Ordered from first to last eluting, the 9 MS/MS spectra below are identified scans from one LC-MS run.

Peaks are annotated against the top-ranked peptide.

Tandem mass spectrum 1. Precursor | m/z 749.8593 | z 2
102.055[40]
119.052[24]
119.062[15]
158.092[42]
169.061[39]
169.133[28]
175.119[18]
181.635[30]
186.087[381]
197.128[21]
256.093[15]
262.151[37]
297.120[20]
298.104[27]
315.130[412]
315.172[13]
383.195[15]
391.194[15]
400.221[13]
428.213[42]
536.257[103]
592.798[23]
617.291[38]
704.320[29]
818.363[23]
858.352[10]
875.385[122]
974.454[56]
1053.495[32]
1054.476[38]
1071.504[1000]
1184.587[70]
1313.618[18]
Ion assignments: 1071.504 [y10] | 315.130 [b3] | 186.087 [b2] | 875.385 [y8] | 536.257 [y10^2] | 1184.587 [y11] | 974.454 [y9] | 158.092 [a2] | 428.213 [b4] | 102.055 [imm(E)] | 169.061 [b2-17] | 1054.476 [y10-17] | 617.291 [y5] | 262.151 [y2] | 1053.495 [y10-18] | 704.320 [y6] | 169.133 [internal-PV-28] | 298.104 [b3-17] | 818.363 [y7] | 592.798 [y11^2] | 197.128 [internal-PV] | 297.120 [b3-18] | 175.119 [y1] | 391.194 [y3] | 400.221 [a4] | 858.352 [y8-17]
Best candidate: NAEIPVGNSPEESR
Estimated probability: 99%
Backbone bonds with an ion: 11 of 13; Order taken from the database: N1-A2, P10-E11

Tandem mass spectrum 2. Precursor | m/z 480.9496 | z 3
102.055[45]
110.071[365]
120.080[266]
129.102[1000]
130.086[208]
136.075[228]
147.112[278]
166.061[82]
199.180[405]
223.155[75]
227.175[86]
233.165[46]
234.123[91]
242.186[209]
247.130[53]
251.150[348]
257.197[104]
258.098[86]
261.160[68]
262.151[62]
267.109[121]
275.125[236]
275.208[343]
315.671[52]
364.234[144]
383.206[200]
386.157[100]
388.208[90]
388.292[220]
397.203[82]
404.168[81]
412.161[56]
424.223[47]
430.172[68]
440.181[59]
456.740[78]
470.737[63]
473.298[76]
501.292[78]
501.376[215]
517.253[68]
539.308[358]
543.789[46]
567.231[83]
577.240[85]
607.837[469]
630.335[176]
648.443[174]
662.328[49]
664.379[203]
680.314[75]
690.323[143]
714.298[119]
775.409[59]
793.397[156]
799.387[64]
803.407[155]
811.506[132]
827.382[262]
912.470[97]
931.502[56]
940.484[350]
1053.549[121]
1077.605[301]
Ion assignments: 129.102 [y1-18] | 607.837 [y9^2] | 199.180 [a2] | 110.071 [imm(H)] | 539.308 [y8^2] | 251.150 [b4^2] | 275.208 [y2] | 1077.605 [y8] | 147.112 [y1] | 120.080 [imm(F)] | 275.125 [internal-HH] | 136.075 [imm(Y)] | 388.292 [y3] | 501.376 [y4] | 242.186 [internal-LK] | 130.086 [y1-17] | 664.379 [y10^2] | 630.335 [b5] | 648.443 [y5] | 793.397 [b6] | 364.234 [b3] | 811.506 [y6] | 1053.549 [b8] | 267.109 [internal-HE] | 257.197 [y2-18] | 386.157 [internal-HHE-18] | 388.208 [internal-LHH] | 227.175 [b2] | 577.240 [internal-HEYF] | 567.231 [internal-HHEY] | 397.203 [b6^2] | 404.168 [internal-HHE] | 501.292 [b4] | 473.298 [a4] | 517.253 [internal-LHHE] | 430.172 [internal-HEY] | 261.160 [internal-FL] | 470.737 [b7^2] | 440.181 [internal-EYF] | 412.161 [internal-HEY-18] | 247.130 [internal-HH-28] | 315.671 [b5^2] | 424.223 [internal-YFL] | 233.165 [internal-FL-28] | 102.055 [imm(E)]
Best candidate: ILHHEYFLLKK
Estimated probability: 99%
Backbone bonds with an ion: 10 of 10; Order taken from the database: none

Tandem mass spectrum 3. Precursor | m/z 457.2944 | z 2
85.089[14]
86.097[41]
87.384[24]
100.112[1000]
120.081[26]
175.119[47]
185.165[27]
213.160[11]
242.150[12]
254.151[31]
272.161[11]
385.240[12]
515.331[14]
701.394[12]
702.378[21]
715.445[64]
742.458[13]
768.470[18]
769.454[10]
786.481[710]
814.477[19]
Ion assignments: 175.119 [y1] | 86.097 [imm(L/I)] | 515.331 [y4]
Best candidate: SLVVINLR
Estimated probability: 90%
Backbone bonds with an ion: 2 of 7; Organism: Arabidopsis thaliana; Order taken from the database: S1-V4, I5-L7

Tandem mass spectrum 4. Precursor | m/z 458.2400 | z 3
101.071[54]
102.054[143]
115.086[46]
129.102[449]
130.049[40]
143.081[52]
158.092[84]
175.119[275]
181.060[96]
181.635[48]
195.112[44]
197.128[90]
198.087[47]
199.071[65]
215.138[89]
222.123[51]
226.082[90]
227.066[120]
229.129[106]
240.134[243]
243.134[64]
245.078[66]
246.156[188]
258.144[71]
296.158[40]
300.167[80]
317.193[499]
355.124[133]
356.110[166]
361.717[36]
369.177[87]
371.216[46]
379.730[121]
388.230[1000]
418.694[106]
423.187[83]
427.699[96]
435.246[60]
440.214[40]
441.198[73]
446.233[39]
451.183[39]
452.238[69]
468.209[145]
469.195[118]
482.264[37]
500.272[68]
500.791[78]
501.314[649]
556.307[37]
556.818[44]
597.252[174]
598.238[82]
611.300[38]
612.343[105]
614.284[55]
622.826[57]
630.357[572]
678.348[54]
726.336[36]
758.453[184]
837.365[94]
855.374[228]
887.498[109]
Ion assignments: 388.230 [y4] | 501.314 [y5] | 630.357 [y6] | 317.193 [y3] | 175.119 [y1] | 240.134 [internal-EK-18] | 855.374 [b7-17] | 246.156 [y2] | 758.453 [y7] | 597.252 [b5-18] | 356.110 [b3-17] | 468.209 [b4-18] | 102.054 [imm(E)] | 355.124 [b3-18] | 379.730 [y7^2] | 227.066 [b2-17] | 469.195 [b4-17] | 887.498 [y8] | 229.129 [y2-17] | 612.343 [y6-18] | 427.699 [b7-18^2] | 226.082 [b2-18] | 215.138 [internal-EL-28] | 158.092 [y1-17] | 598.238 [b5-17] | 300.167 [y3-17] | 500.791 [y9^2] | 258.144 [internal-EK] | 452.238 [parent-18^3] | 500.272 [internal-ELEK] | 245.078 [internal-DE] | 243.134 [internal-EL] | 435.246 [y8-18^2] | 622.826 [y11^2] | 101.071 [a1] | 143.081 [internal-AA] | 115.086 [internal-AA-28] | 371.216 [y7-17^2] | 556.307 [y10-18^2] | 726.336 [b6-17]
Best candidate: QDELEKELAAAR
Estimated probability: 99%
Backbone bonds with an ion: 10 of 11; Order taken from the database: D2-E3

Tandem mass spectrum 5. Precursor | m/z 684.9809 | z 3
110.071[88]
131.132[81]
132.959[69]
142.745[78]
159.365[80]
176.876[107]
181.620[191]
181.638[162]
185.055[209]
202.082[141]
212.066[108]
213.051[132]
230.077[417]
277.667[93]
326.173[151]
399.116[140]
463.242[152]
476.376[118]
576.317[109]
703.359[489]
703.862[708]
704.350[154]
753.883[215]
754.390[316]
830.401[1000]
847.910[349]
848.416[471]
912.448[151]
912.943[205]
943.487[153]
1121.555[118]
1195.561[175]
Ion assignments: 830.401 [y8] | 703.862 [y13^2 isotope] | 703.359 [y13^2] | 848.416 [y16^2 isotope] | 230.077 [b2] | 847.910 [y16^2] | 754.390 [y14^2 isotope] | 753.883 [y14^2] | 943.487 [y9] | 463.242 [y9-18^2] | 326.173 [internal-PLD] | 202.082 [a2] | 399.116 [b4-17] | 213.051 [b2-17] | 576.317 [internal-PLDHL] | 212.066 [b2-18] | 110.071 [imm(H)]
Best candidate: DNEGMTPLDHLPQGQGSEK
Estimated probability: 90%
Backbone bonds with an ion: 6 of 18; Order taken from the database: D1-N2, G4-M5, P7-H10, P12-K19

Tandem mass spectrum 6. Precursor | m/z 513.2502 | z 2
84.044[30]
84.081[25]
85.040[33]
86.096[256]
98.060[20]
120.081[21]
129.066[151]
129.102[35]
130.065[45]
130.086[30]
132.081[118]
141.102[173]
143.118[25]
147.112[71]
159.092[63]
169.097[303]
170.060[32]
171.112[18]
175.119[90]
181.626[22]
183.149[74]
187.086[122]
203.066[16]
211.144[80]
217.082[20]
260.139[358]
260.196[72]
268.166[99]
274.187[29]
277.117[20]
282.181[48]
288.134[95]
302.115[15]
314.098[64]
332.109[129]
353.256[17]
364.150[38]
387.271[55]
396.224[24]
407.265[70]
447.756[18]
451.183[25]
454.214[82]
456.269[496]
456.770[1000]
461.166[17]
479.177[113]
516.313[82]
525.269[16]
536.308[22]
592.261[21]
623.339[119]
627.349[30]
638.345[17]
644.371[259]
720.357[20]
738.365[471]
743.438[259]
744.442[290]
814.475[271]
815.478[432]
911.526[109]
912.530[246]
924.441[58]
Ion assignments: 738.365 [y6] | 260.139 [a2] | 86.096 [imm(L/I)] | 332.109 [internal-DSE] | 623.339 [y5] | 479.177 [internal-DSEF] | 288.134 [b2] | 454.214 [y7-17^2] | 260.196 [y2] | 147.112 [y1] | 407.265 [y3] | 314.098 [internal-DSE-18] | 159.092 [imm(W)] | 924.441 [y7] | 364.150 [internal-SEF] | 129.102 [y1-18] | 130.086 [y1-17] | 84.044 [imm(E-18)] | 84.081 [imm(K-17)] | 536.308 [y4] | 120.081 [imm(F)] | 720.357 [y6-18]
Best candidate: TWDSEFIK
Estimated probability: 99%
Backbone bonds with an ion: 7 of 7; Order taken from the database: none
Probable co-eluting peptide: IPAVQELVR (2+), giving 175.119 [y1] | 211.144 [b2] | 274.187 [y2] | 282.181 [b3] | 387.271 [y3] | 516.313 [y4] | 644.371 [y5] | 743.438 [y6] | 814.475 [y7] | 911.526 [y8]

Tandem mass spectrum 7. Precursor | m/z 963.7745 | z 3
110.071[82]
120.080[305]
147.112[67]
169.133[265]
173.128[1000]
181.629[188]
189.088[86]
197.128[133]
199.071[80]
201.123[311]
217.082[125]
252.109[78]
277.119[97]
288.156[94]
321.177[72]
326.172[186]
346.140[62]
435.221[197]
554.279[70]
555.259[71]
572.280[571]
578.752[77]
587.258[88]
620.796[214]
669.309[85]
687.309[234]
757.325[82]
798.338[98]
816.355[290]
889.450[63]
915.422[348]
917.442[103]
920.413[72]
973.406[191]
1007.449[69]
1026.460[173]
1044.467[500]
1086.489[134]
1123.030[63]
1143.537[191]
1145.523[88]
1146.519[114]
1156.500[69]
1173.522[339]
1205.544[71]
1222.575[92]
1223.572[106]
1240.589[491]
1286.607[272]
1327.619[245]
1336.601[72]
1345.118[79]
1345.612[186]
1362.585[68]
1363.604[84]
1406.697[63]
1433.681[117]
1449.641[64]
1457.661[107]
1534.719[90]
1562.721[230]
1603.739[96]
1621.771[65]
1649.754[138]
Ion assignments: 173.128 [a2] | 572.280 [y5] | 1044.467 [b10] | 1240.589 [y11] | 915.422 [y8] | 1173.522 [b11] | 201.123 [b2] | 120.080 [imm(F)] | 816.355 [y7] | 1286.607 [b12] | 169.133 [internal-PV-28] | 1327.619 [y12] | 687.309 [y6] | 1562.721 [b14] | 620.796 [y11^2] | 435.221 [y4] | 1143.537 [y10] | 1345.612 [y24^2 isotope] | 326.172 [internal-PVE] | 1026.460 [b10-18] | 1649.754 [b15] | 197.128 [internal-PV] | 217.082 [internal-SE] | 1433.681 [b13] | 1146.519 [a11 isotope] | 1223.572 [y11-17] | 798.338 [y7-18] | 277.119 [internal-FE] | 1603.739 [y14] | 288.156 [b3] | 1222.575 [y11-18] | 1534.719 [a14] | 587.258 [b11^2] | 1145.523 [a11] | 189.088 [internal-SE-28] | 669.309 [y6-18] | 1363.604 [b25-17^2] | 110.071 [imm(H)] | 199.071 [internal-SE-18] | 1345.118 [y24^2] | 252.109 [internal-HN] | 578.752 [b11-17^2] | 1336.601 [y24-17^2] | 321.177 [y3] | 555.259 [y5-17] | 554.279 [y5-18] | 1156.500 [b11-17] | 147.112 [y1]
Best candidate: SLSENDAGRNELFESPVEVEDHNSSK
Estimated probability: 99%
Backbone bonds with an ion: 16 of 25; Organism: Arabidopsis thaliana; Order taken from the database: S1-L2, E4-N10, V17-E18

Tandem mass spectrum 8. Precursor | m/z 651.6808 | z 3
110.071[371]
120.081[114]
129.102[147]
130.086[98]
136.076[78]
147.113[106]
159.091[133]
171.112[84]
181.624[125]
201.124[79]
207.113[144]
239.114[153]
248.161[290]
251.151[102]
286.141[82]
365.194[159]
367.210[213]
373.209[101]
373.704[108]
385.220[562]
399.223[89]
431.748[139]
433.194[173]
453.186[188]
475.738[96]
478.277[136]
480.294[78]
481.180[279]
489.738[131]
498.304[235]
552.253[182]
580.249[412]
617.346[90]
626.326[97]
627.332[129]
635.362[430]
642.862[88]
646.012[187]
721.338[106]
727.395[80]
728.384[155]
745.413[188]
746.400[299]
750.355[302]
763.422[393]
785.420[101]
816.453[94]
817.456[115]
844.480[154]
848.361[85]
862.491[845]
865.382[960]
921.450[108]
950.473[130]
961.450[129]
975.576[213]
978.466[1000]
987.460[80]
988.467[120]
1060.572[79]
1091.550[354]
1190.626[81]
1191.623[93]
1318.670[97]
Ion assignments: 978.466 [b10] | 865.382 [b9] | 862.491 [y7] | 385.220 [y3] | 635.362 [y5] | 580.249 [b6] | 763.422 [y6] | 110.071 [imm(H)] | 1091.550 [b11] | 750.355 [b8] | 746.400 [y6-17] | 248.161 [y2] | 481.180 [b5] | 498.304 [y4] | 975.576 [y8] | 367.210 [y3-18] | 745.413 [y6-18] | 453.186 [a5] | 646.012 [parent-17^3] | 552.253 [a6] | 433.194 [b9^2] | 365.194 [internal-VQH] | 844.480 [y7-18] | 239.114 [internal-HT] | 129.102 [y1-18] | 431.748 [y7^2] | 478.277 [internal-IVQH] | 489.738 [b10^2] | 950.473 [a10] | 373.704 [y6-17^2] | 147.113 [y1] | 251.151 [internal-HI] | 373.209 [y6-18^2] | 130.086 [y1-17] | 1318.670 [b13] | 1191.623 [b12 isotope] | 399.223 [internal-AVDL] | 848.361 [b9-17] | 171.112 [internal-VA] | 286.141 [internal-AVD] | 1190.626 [b12] | 480.294 [y4-18]
Best candidate: GGDNHVAVDLIVQHIHTK
Estimated probability: 99%
Backbone bonds with an ion: 12 of 17; Organism: Arabidopsis thaliana; Order taken from the database: G1-H5, A7-V8

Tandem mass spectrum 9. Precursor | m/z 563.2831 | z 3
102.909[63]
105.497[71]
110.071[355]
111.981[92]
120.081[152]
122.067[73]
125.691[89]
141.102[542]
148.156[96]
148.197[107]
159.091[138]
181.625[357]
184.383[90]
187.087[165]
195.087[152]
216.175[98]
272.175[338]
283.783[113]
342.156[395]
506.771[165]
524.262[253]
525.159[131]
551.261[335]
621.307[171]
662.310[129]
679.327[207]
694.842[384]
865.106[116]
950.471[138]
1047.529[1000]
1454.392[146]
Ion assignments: 1047.529 [y10] | 342.156 [internal-FGH] | 694.842 [y13^2] | 110.071 [imm(H)] | 272.175 [a2] | 551.261 [y5] | 524.262 [y10^2] | 679.327 [y6] | 621.307 [y12^2] | 120.081 [imm(F)] | 195.087 [internal-GH] | 950.471 [y9] | 159.091 [imm(W)]
Best candidate: LWFGHPGTLQGSMTR
Estimated probability: 90%
Backbone bonds with an ion: 6 of 14; Order taken from the database: L1-W2, G4-H5, G7-L9, G11-R15

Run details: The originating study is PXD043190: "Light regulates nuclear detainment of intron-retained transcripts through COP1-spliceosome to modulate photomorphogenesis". The biological source of the sample is Arabidopsis thaliana. The study asks how light and the E3 ligase COP1 control intron retention and nuclear detainment of intron-retained transcripts through the spliceosome during Arabidopsis seedling photomorphogenesis. For this proteomics part, tagged dominant cop1-6 suppressor proteins (DCS1–DCS6) were immunoprecipitated from overexpression lines, and co-purified proteins were identified to define the DCS interactomes and their links to the spliceosome. Sample conditions: genotype: DCS3 overexpression (HA tag); treatment: immunoprecipitation bait DCS3 (HA tag). Cleavage enzyme: trypsin. Peptides were fragmented with HCD and the spectra were recorded on Orbitrap Fusion.